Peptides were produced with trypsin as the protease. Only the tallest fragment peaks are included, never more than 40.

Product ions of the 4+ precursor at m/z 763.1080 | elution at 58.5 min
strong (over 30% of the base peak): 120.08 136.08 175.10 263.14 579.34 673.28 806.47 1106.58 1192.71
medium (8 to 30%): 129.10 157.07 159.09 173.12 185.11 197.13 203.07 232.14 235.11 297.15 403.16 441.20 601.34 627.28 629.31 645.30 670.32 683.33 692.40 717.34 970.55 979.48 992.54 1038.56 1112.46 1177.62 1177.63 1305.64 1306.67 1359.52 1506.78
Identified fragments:
232.14  y2
579.34  y5
806.47  y7
992.54  y8
1106.58  y9
1177.62  y10
1306.67  y11
1506.78  y13
203.07  b2
1359.52  b11
120.08  imm F
136.08  imm Y
159.09  imm W
Interpretation: SDDTFYDHYSQLATVEANWNLPHLGR, probability 90%
Modifications: none | Elemental formula: C136H193N37O44 | Mass error: +0.9 ppm | Backbone bonds with an ion: 10 of 25 | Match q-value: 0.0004 | Neutral mass: 3048.403 Da | Stretches of unproven order: S1-D2, D3-Q11, L12-A13, T14-V15, N20-L21, P22-L24, G25-R26